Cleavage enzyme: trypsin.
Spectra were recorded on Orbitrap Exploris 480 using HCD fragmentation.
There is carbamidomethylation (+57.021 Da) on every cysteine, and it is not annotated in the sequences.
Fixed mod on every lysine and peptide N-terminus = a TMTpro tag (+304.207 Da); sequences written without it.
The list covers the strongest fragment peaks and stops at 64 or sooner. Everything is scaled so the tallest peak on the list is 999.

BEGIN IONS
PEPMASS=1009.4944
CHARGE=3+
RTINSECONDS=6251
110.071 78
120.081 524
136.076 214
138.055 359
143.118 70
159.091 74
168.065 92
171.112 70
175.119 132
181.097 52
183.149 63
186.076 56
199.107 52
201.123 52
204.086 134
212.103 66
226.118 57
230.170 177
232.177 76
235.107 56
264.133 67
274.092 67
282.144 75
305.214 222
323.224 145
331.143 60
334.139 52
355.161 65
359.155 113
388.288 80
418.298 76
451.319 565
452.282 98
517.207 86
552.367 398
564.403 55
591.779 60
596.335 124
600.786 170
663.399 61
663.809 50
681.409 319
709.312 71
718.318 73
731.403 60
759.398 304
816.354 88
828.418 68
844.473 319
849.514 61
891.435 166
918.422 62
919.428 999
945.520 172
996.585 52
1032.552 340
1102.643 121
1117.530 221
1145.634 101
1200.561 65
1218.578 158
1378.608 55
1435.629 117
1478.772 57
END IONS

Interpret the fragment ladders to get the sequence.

The neutral mass of the precursor (m/z 1009.4944, 3+) is 3025.461 Da.

The y ladder begins at 19.018 (water plus a proton) and is read from the C-terminus:
y1 451.319: +432.301 = K(+304.21)
y2 552.367: +101.048 = T
y3 681.409: +129.042 = possibly E
y4 844.473: +163.064 = Y
y5 945.520: +101.047 = T
y6 1032.552: +87.032 = S
y7 1145.634: +113.082 = L/I
y ion 1478.772: +333.138 = tentatively F + W, order unknown
Remainder from the last y ion to MH+: 1547.70 = an unread stretch

b series, read from the N-terminus, beginning at a proton (1.007):
b1 452.282: +451.275 = F with the terminal +304.21
b3 596.335: +144.053 = tentatively G + S, order unknown
b4 759.398: +163.063 = Y
b5 919.428: +160.030 = C(+57.02)
b7 1117.530: +198.102 = tentatively P + T, order unknown
b8 1218.578: +101.048 = T
b9 1378.608: +160.030 = C(+57.02)
b10 1435.629: +57.021 = G

b 1435.629 plus y 1478.772 differs from the neutral mass plus two protons by 113.07 = L/I

From these steps alone: F[144.053 Da]YC[198.102 Da]TCGL[333.138 Da]LSTY[129.042 Da]TK. L = Leu or Ile.

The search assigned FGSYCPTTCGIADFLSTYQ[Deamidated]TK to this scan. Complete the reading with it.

GS weighs 144.053, for the gap of 144.053.
PT weighs 198.100, for the gap of 198.102.
ADF weighs 333.132, for the gap of 333.138.
Q[Deamidated] weighs 129.043, for the gap of 129.042.
The peptide's calculated mass is 3025.470 Da.

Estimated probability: 99%
What each peak is: imm F = 120.08; imm Y = 136.08; int. GI-CO = 143.12; int. GI = 171.11; int. PT-H2O = 181.10; int. PT = 199.11; int. LS = 201.12; tag ion = 305.21; int. CGI = 331.14; int. ADF = 334.14; y1 = 451.32; b1 = 452.28; int. PTTCG = 517.21; y2 = 552.37; b3 = 596.34; y3-H2O = 663.40; y3 = 681.41; a4 = 731.40; b4 = 759.40; y4 = 844.47; a5 = 891.44; b5 = 919.43; y5 = 945.52; y6 = 1032.55; b7 = 1117.53; y7 = 1145.63; b8-H2O = 1200.56; b8 = 1218.58; b9 = 1378.61; b10 = 1435.63; y10 = 1478.77